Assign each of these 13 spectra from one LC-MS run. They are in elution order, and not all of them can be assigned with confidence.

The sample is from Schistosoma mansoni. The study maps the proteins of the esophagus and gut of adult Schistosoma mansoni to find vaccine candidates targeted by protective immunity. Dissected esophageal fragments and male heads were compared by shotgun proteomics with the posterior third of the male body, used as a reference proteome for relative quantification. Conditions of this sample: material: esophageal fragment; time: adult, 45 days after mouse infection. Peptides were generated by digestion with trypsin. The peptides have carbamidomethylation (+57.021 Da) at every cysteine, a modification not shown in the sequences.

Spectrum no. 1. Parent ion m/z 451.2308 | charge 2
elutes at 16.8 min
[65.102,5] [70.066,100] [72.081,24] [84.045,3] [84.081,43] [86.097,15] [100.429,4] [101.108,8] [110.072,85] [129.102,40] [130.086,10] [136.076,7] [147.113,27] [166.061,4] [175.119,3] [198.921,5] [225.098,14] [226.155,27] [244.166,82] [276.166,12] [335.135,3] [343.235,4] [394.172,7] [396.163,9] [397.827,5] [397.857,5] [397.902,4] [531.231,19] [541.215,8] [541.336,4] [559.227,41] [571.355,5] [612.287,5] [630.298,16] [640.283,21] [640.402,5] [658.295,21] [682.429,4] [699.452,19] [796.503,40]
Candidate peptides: {"HSNGYVPK": "near certain"}
Protein match: DUF3421 domain-containing protein (G4V7P2); Position in protein: 91-98
Fragment assignments:
* 70.07 = Imm-P
* 72.08 = Imm-V
* 84.08 = Imm-K-NH3
* 101.11 = Imm-K
* 110.07 = Imm-H
* 129.10 = y1-H2O
* 130.09 = y1-NH3
* 136.08 = Imm-Y
* 147.11 = y1
* 225.10 = b2
* 226.16 = y2-H2O
* 244.17 = y2
* 335.14 = int(NGY)
* 343.24 = y3
* 396.16 = b4
* 531.23 = a5
* 541.22 = b5-H2O
* 559.23 = b5
* 630.30 = a6
* 640.28 = b6-H2O
* 658.30 = b6

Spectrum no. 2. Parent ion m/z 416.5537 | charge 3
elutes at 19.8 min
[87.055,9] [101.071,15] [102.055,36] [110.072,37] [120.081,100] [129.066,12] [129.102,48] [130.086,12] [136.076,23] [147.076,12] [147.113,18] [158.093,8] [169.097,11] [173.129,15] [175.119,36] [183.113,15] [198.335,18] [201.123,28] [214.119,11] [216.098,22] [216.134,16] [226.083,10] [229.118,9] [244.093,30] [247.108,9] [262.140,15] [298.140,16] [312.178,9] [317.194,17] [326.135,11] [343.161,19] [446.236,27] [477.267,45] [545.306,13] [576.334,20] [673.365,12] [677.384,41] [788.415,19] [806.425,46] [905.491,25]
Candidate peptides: {"VNEVETVSKDK": "near certain"}
Fragment assignments:
* 87.06 = Imm-N
* 102.06 = Imm-E
* 129.10 = y1-H2O
* 130.09 = y1-NH3
* 147.11 = y1
* 214.12 = b2
* 262.14 = y2
* 326.14 = b3-NH3
* 343.16 = b3
* 477.27 = y4
* 576.33 = y5
* 677.38 = y6
* 788.42 = y7-H2O
* 806.43 = y7
* 905.49 = y8

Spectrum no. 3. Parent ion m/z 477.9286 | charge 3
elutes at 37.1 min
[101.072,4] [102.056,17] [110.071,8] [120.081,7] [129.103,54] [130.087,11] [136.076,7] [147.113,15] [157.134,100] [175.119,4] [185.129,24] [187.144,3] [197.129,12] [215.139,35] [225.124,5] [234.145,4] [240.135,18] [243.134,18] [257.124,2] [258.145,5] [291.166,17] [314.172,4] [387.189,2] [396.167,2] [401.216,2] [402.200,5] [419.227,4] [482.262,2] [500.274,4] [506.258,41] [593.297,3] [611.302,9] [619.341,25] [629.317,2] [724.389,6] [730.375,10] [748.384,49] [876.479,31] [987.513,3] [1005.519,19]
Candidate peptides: {"ALELEKEISQGSK": "near certain"}
Fragment assignments:
* 101.07 = Imm-Q
* 102.06 = Imm-E
* 129.10 = y1-H2O
* 130.09 = y1-NH3
* 147.11 = y1
* 157.13 = a2
* 185.13 = b2
* 215.14 = int(LE-CO)
* 225.12 = int(LE-H2O)
* 234.15 = y2
* 240.14 = int(EK-H2O)
* 243.13 = int(LE)
* 258.15 = int(EK)
* 291.17 = y3
* 314.17 = b3
* 387.19 = int(EKE)
* 401.22 = y4-H2O
* 402.20 = y4-NH3
* 419.23 = y4
* 500.27 = int(ELEK)
* 506.26 = y5
* 619.34 = y6
* 730.38 = y7-H2O
* 748.38 = y7
* 876.48 = y8
* 987.51 = y9-H2O
* 1005.52 = y9

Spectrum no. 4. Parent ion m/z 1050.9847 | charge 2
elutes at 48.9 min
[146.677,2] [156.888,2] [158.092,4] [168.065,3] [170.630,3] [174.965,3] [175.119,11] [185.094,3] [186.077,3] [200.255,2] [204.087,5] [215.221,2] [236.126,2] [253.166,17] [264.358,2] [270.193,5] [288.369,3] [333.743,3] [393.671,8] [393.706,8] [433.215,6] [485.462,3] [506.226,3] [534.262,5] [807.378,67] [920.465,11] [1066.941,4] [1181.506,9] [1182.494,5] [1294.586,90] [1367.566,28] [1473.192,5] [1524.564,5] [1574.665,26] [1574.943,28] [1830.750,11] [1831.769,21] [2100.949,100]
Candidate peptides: {"LRGPFYGECVDCLTSGNR": "very likely"}
Protein match: UPF0506 domain-containing protein (c18731_g1_i1, A0A146MG43); Position in protein: 48-65
Fragment assignments:
* 158.09 = y1-NH3
* 175.12 = y1
* 253.17 = b2-NH3
* 270.19 = b2
* 433.22 = y4
* 534.26 = y5
* 807.38 = y7
* 920.47 = b8
* 1181.51 = y10
* 1294.59 = b11
* 1367.57 = y12
* 1831.77 = y16
* 2100.95 = precursor

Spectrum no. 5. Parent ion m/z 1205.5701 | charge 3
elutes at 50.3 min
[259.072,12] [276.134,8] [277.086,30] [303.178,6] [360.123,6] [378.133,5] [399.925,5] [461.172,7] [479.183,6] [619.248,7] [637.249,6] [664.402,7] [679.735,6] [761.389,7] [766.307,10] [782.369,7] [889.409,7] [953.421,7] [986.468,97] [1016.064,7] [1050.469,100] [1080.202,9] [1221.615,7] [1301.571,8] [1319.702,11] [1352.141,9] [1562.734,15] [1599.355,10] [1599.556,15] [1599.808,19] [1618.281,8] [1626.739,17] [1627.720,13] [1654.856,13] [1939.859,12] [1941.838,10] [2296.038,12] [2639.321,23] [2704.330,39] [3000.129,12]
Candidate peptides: {"M(+15.99)ETTGTFQPTPGSPIIVNTPVENHPPM(+15.99)NYEQR": "very likely"}
Protein match: OCIA domain-containing protein (G4VJT4); Position in protein: 99-130
Fragment assignments:
* 259.07 = b2-H2O
* 277.09 = b2
* 303.18 = y2
* 360.12 = b3-H2O
* 378.13 = b3
* 461.17 = b4-H2O
* 479.18 = b4
* 619.25 = b6-H2O
* 637.25 = b6
* 766.31 = b7-H2O
* 953.42 = y7
* 986.47 = y8-CH4SO
* 1050.47 = y8
* 1301.57 = y10
* 1562.73 = y13-CH4SO
* 1626.74 = y13
* 2639.32 = y24-CH4SO

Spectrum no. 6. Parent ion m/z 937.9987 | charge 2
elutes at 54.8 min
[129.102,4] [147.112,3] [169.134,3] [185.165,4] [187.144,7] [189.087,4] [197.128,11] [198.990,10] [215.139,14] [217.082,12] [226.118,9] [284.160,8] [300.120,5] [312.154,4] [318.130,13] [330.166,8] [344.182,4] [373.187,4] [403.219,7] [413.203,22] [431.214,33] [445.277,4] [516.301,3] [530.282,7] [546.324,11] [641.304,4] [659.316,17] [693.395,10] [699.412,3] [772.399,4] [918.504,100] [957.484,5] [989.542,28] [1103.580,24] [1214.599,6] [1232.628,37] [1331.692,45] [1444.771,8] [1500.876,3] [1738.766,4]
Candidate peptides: {"ITSEIVENAPQFTNAIK": "near certain"}
Protein match: U2 small nuclear ribonucleoprotein A' (G4V7P9); Position in protein: 4-20
Fragment assignments:
* 129.10 = y1-H2O
* 147.11 = y1
* 187.14 = a2
* 189.09 = int(TS)
* 197.13 = b2-H2O
* 215.14 = b2
* 217.08 = int(SE)
* 226.12 = int(PQ)
* 284.16 = b3-H2O
* 300.12 = int(TSE-H2O)
* 312.15 = int(SEI-H2O)
* 318.13 = int(TSE)
* 330.17 = int(SEI)
* 373.19 = int(PQF)
* 403.22 = a4
* 413.20 = b4-H2O
* 431.21 = b4
* 445.28 = y4
* 546.32 = y5
* 659.32 = int(PQFTNA)
* 693.40 = y6
* 772.40 = b7
* 918.50 = y8
* 957.48 = b9
* 989.54 = y9
* 1103.58 = y10
* 1232.63 = y11
* 1331.69 = y12
* 1444.77 = y13

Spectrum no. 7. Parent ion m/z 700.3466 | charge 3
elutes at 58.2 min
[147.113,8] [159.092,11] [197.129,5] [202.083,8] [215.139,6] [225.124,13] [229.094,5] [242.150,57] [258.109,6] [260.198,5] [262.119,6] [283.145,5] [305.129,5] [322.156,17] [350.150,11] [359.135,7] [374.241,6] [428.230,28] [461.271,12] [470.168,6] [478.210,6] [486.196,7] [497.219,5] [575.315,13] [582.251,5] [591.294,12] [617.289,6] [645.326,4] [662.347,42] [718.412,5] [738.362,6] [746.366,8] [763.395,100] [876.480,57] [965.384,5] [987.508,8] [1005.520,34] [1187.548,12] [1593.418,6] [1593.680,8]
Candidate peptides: {"IQWYFNNQEITSNSNIK": "near certain"}
Fragment assignments:
* 147.11 = y1
* 159.09 = Imm-W
* 197.13 = int(IT-H2O)
* 202.08 = int(SN)
* 215.14 = int(IT)
* 225.12 = b2-NH3
* 229.09 = int(NN)
* 242.15 = b2
* 258.11 = int(QE)
* 260.20 = y2
* 262.12 = int(FN)
* 322.16 = int(WY-CO)
* 350.15 = int(WY)
* 374.24 = y3
* 428.23 = b3
* 461.27 = y4
* 478.21 = int(QWY)
* 486.20 = int(NNQE)
* 497.22 = int(WYF)
* 575.32 = y5
* 591.29 = b4
* 645.33 = y6-NH3
* 662.35 = y6
* 738.36 = b5
* 746.37 = y7-NH3
* 763.40 = y7
* 876.48 = y8
* 987.51 = y9-H2O
* 1005.52 = y9

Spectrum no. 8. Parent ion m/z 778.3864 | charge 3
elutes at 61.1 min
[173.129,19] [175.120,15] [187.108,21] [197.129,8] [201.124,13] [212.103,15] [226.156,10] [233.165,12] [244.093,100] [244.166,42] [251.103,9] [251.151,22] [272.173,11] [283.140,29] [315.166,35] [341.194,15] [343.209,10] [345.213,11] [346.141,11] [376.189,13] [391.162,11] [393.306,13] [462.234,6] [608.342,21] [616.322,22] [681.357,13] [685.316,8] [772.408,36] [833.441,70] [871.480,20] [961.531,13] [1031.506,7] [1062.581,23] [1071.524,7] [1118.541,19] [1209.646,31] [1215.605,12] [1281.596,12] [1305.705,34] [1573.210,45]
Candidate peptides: {"AGDVFLDYNEFTKPVYETPK": "very likely"}
Fragment assignments:
* 226.16 = y2-H2O
* 244.09 = b3
* 244.17 = y2
* 345.21 = y3
* 376.19 = int(FLD)
* 391.16 = int(NEF)
* 833.44 = y7
* 961.53 = y8
* 1062.58 = y9
* 1209.65 = y10
Probable co-eluting peptide: PNAIGIDLGTTYSCVGVFQHGK (3+, m/z 778.72): b2 212.10, b3 283.14, y3 341.19, y5 616.32, b7 681.36, y7 772.41, y8 871.48, y9 1031.51, y10 1118.54, y11 1281.60

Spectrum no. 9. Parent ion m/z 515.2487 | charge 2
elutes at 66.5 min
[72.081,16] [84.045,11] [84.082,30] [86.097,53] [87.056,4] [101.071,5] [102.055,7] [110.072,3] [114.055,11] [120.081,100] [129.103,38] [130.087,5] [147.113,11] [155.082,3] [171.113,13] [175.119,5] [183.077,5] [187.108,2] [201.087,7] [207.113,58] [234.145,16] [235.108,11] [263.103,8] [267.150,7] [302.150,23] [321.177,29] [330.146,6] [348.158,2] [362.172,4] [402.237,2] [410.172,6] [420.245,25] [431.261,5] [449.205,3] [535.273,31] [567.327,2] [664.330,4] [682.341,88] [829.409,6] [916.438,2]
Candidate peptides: {"(+42.01)-ASFFDVSSK": "near certain"}
Protein match: Coatomer subunit gamma (G4V6J3); Position in protein: 2-10
Fragment assignments:
* 72.08 = Imm-V
* 84.08 = Imm-K-NH3
* 114.06 = b1
* 120.08 = Imm-F
* 129.10 = y1-H2O
* 130.09 = y1-NH3
* 147.11 = y1
* 183.08 = b2-H2O
* 187.11 = int(VS)
* 201.09 = b2
* 207.11 = int(SF-CO)
* 234.15 = y2
* 235.11 = int(SF)
* 263.10 = int(FD)
* 321.18 = y3
* 330.15 = b3-H2O
* 348.16 = b3
* 362.17 = int(FDV)
* 402.24 = y4-H2O
* 410.17 = int(FFD)
* 420.25 = y4
* 449.21 = int(FDVS)
* 535.27 = y5
* 664.33 = y6-H2O
* 682.34 = y6
* 829.41 = y7
* 916.44 = y8

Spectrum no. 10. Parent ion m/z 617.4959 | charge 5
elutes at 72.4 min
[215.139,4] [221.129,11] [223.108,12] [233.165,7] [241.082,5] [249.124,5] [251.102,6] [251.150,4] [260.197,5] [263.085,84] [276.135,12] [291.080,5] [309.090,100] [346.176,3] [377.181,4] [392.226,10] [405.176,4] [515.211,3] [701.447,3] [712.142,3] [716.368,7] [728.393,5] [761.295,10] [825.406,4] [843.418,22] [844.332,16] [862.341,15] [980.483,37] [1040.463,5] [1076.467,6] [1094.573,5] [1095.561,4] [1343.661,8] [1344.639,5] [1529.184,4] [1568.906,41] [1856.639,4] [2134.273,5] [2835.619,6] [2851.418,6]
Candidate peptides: {"GDTDKDETLTFQEFISYIHDTETHLK": "very likely"}
Protein match: Mitochondrial carrier protein-related (G4VEN7); Position in protein: 57-82
Fragment assignments:
* 260.20 = y2
* 377.18 = int(TFQ)
* 405.18 = int(FQE)
* 728.39 = y6
* 761.30 = b7
* 825.41 = y7-H2O
* 843.42 = y7
* 844.33 = b8-H2O
* 862.34 = b8
* 980.48 = y8
* 1076.47 = b10
* 1343.66 = y11

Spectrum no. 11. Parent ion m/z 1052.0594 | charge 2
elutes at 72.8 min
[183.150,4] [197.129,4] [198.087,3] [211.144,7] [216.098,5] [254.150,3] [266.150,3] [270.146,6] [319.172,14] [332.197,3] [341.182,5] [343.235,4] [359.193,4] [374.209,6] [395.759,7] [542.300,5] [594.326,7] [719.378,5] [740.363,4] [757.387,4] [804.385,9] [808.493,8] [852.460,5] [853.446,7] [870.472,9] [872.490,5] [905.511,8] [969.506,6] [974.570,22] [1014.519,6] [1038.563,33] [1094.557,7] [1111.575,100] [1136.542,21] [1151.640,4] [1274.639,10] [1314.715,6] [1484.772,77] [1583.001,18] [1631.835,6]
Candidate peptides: {"LSSLAFPLYPPLPATTDGSR": "likely", "LSSALFPLYPPLPATTDGSR": "long shot"}
Fragment assignments for the leading candidate:
* 183.15 = int(PL-CO)
* 211.14 = int(PL)
* 270.15 = b3-H2O
* 319.17 = y3
* 332.20 = int(LAF)
* 359.19 = int(SSLA)
* 374.21 = int(PLY)
* 804.39 = y8
* 1014.52 = y10
* 1094.56 = y11-NH3
* 1111.58 = y11
* 1274.64 = y12
* 1484.77 = y14
* 1631.84 = y15

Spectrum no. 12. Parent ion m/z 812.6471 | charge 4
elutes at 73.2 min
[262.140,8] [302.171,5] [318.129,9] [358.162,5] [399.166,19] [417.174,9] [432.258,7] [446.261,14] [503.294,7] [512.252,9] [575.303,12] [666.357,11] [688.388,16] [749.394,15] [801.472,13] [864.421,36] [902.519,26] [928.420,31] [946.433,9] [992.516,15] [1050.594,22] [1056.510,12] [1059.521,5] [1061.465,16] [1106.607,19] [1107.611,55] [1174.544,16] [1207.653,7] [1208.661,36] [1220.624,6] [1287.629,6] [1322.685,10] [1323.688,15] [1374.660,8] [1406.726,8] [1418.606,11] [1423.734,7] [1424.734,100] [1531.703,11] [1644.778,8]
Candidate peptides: {"EAFSLIDQNRDGFIDIEDLKDM(+15.99)YASLGR": "toss-up"}
Fragment assignments:
* 417.17 = b4-H2O
* 432.26 = y4
* 503.29 = y5
* 666.36 = y6
* 749.39 = y7-CH4SO
* 864.42 = y8-CH4SO
* 928.42 = y8
* 992.52 = y9-CH4SO
* 1056.51 = y9
* 1220.62 = y11-CH4SO
Probable co-eluting peptide: TVTDTGFTLLEALDK (2+, m/z 812.43): y2 262.14, b3 302.17, y4 446.26, y5 575.30, y6 688.39, y7 801.47, y8 902.52, y10 1106.61, y11 1207.65, y12 1322.69, y13 1423.73

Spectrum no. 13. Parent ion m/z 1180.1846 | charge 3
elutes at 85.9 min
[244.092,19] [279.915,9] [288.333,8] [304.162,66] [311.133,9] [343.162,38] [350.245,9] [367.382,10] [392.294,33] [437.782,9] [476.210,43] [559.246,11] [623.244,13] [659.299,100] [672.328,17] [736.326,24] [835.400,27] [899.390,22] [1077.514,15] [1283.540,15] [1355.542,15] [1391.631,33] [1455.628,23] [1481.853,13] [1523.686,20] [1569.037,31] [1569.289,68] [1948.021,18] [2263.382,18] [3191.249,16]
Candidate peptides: {"NEVAQQYLFDASEAEAWMGEQELYLM(+15.99)GDER": "very likely"}
Protein match: Spectrin beta chain (A0A3Q0KNV9); Position in protein: 1601-1630
Fragment assignments:
* 244.09 = b2
* 304.16 = y2
* 343.16 = b3
* 476.21 = y4
* 559.25 = y5-CH4SO
* 623.24 = y5
* 672.33 = y6-CH4SO
* 736.33 = y6
* 899.39 = y7
* 1077.51 = y9-CH4SO
* 1455.63 = y12